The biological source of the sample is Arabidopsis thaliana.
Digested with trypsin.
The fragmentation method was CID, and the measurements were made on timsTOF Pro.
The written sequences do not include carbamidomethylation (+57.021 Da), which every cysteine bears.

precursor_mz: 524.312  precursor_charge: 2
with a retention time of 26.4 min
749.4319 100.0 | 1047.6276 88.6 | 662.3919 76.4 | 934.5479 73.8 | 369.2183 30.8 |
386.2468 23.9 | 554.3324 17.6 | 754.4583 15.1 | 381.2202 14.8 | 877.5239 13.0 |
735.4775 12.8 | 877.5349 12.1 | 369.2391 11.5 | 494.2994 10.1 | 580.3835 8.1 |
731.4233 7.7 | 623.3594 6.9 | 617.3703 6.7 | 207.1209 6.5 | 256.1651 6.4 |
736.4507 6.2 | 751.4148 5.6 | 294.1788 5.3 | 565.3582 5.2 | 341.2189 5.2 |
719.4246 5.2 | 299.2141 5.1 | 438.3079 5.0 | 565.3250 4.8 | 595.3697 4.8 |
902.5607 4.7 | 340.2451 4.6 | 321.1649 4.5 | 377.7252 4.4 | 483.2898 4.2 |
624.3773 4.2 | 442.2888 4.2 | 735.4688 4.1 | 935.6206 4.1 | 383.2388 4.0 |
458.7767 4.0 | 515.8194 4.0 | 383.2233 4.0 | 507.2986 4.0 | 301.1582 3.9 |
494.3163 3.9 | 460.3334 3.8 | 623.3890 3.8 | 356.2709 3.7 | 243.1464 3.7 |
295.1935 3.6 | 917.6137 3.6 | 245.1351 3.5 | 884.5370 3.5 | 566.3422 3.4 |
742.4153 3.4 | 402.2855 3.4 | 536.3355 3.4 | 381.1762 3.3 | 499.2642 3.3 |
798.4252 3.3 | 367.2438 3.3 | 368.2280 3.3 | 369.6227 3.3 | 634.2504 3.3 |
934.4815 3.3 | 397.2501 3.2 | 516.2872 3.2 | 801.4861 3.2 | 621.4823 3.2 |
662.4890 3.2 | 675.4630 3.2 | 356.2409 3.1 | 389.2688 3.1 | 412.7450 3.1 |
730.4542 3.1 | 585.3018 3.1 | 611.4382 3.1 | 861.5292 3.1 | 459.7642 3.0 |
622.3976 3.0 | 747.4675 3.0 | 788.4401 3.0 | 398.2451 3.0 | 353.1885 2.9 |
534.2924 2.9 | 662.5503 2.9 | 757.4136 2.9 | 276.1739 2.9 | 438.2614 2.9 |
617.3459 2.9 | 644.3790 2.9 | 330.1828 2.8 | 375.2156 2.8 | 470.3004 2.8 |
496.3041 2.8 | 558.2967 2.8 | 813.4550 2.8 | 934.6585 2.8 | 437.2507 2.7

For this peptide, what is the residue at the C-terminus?
Lysine [K].

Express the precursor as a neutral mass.
(m/z − 1.00728) × 2 = 1046.609 Da.

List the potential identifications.
LGKSPALSFK
Assignment confidence: 0.99
Other candidates: none in contention

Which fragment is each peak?
y2 294.1788; y3 381.2202; y4 494.2994; y5 565.3250; y6 662.3919; y7 749.4319; y7^2 375.2156; y8 877.5239; y9 934.5479; b3 299.2141; b4 386.2468; b5 483.2898; b6 554.3324; b8 754.4583; b8^2 377.7252; y2-18 276.1739; y6-18 644.3790; y7-18 731.4233; y9-18^2 458.7767; b4-18 368.2280; b4-17 369.2183; b8-18 736.4507; p 1047.6276; int(PALSF) 516.2872

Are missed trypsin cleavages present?
1 left uncut: after K3.

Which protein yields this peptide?
Protein HEAT STRESS TOLERANT DWD 1 (HTD1, Q9ZUN8), residues 301 to 310; it is shared, with other genes numbering 2.